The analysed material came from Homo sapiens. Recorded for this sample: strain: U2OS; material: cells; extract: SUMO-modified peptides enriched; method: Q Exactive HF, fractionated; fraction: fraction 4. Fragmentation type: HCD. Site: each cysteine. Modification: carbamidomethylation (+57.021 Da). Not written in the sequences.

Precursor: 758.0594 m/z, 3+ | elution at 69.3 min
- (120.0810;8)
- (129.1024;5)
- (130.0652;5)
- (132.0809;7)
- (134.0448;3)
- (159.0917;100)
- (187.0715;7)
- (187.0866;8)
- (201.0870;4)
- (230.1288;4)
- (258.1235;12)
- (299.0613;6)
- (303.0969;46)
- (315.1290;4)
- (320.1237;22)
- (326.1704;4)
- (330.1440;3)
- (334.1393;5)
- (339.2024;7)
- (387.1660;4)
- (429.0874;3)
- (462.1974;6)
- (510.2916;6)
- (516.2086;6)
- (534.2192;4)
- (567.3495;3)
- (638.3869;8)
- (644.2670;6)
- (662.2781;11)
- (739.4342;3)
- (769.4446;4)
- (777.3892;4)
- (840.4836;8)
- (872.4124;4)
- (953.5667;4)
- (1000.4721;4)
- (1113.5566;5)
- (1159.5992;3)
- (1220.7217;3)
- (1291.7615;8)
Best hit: EAFGEQPLQLTTKPDLLAWD [90%]
Mods: none | Elemental formula: C104H158N24O33 | Monoisotopic mass: 2271.1423 Da | Precursor error: +6.2 ppm | Explained intensity: 66% | Bonds covered: 8 of 19 | Species: Homo sapiens | Precursor neutral mass: 2271.156 Da
Labelled peaks: 134.0448 y1 | 320.1237 y2 | 1159.5992 y10 | 201.0870 b2 | 534.2192 b5 | 662.2781 b6 | 872.4124 b8 | 1000.4721 b9 | 1113.5566 b10 | 330.1440 b3-H2O | 387.1660 b4-H2O | 516.2086 b5-H2O | 644.2670 b6-H2O | 187.0715 int. GE | 230.1288 int. AW-CO | 258.1235 int. AW | 315.1290 int. GEQ | 326.1704 int. PDL | 334.1393 int. FGE | 339.2024 int. QPL | 462.1974 int. FGEQ | 510.2916 int. PDLLA | 120.0810 immonium F | 159.0917 immonium W